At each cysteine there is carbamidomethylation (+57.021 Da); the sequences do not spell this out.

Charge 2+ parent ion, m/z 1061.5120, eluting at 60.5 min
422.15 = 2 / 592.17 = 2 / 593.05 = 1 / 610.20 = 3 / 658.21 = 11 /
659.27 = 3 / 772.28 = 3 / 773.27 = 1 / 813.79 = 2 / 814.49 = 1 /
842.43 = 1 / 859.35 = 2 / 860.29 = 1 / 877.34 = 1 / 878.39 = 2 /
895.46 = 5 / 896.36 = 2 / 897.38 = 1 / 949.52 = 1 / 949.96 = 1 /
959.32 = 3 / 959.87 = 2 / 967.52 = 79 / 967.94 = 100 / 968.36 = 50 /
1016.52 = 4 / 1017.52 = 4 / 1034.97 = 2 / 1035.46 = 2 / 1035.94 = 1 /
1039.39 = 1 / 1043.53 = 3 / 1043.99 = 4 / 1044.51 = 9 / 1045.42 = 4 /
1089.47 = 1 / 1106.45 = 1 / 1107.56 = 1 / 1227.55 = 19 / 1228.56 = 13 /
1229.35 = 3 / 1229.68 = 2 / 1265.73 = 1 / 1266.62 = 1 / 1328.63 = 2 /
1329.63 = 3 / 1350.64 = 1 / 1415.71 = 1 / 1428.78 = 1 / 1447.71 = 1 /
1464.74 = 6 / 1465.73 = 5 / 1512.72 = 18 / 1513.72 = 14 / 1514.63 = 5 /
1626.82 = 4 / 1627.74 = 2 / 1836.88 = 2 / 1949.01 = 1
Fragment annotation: 658.21 (y5); 772.28 (y6 +N); 1016.52 (y8 +PF); 1227.55 (y10 +PN); 1512.72 (y13 +PST); 1626.82 (y14 +N); 967.94 (y17 2+ +PPI); 610.20 (b6); 895.46 (b9 +PST); 1350.64 (b13); 1464.74 (b14 +N); 878.39 (b9-NH3); 659.27 (y5 isotope); 773.27 (y6 isotope); 896.36 (b9 isotope); 1228.56 (y10 isotope); 1465.73 (b14 isotope); 1513.72 (y13 isotope); 1627.74 (y14 isotope)
Best match: STPPINPSTPNPFNPEQER
Estimated probability: 0.99
PTMs: none; Mass error: -1.5 ppm; Share of listed intensity explained: 51%; Cleavages seen: 7 of 18; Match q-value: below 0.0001; Residues whose order the peaks leave open: S1-T2, P3-I5, P7-T9, P10-N11, P12-F13, P15-R19

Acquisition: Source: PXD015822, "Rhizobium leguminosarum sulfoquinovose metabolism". The sample was prepared from Rhizobium cf. leguminosarum. Protein digestion was performed with trypsin. MS2 spectra: CID, acquired on LTQ Orbitrap Elite. Fragment m/z values are accurate only to about 0.5.